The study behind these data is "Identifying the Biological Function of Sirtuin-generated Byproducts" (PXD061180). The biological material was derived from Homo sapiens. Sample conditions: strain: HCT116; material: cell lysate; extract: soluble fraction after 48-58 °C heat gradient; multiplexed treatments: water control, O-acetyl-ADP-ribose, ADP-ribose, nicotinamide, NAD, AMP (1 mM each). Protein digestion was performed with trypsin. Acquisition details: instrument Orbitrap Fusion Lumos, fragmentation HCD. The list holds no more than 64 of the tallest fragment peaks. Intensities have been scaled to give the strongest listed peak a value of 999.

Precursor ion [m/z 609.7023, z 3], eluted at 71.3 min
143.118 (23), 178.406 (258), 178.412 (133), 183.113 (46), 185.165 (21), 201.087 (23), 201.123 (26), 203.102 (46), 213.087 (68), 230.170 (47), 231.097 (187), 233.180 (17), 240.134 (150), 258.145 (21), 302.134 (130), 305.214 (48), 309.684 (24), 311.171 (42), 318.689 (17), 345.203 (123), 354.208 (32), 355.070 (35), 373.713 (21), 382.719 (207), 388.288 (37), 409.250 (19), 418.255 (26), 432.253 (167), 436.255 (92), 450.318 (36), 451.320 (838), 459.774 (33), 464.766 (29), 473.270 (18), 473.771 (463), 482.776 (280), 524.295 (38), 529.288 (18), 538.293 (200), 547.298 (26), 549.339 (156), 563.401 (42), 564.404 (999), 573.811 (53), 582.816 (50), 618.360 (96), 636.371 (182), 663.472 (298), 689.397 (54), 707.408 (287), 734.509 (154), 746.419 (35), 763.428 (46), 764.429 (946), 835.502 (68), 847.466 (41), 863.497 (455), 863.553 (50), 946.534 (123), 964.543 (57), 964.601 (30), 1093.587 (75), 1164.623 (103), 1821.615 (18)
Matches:
* (tmtpro)-MLSAGVTEAVLK(tmtpro): almost certain, 99%
Mods: a TMTpro tag on the N-terminus and a TMTpro tag on K12 | Calculated monoisotopic mass: 1826.0833 Da | Intensity explained: 69% | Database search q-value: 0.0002 | From protein: Rap1 GTPase-GDP dissociation stimulator 1 (RAP1GDS1, P52306) | Location: 398-409 | Protein's organism: Homo sapiens
Annotated peaks:
183.113: int LS-H2O
201.087: int EA
201.123: int LS
203.102: int TE-CO
213.087: int TE-H2O
231.097: int TE
240.134: int GVT-H2O
258.145: int GVT
302.134: int TEA
305.214: cleaved tag
436.255: b1
451.320: y1
549.339: b2
564.404: y2
618.360: b3-H2O
636.371: b3
663.472: y3
689.397: b4-H2O
707.408: b4
734.509: y4
746.419: b5-H2O
764.429: b5
835.502: a6
863.497: b6
863.553: y5
946.534: b7-H2O
964.543: b7
964.601: y6
1093.587: b8
1164.623: b9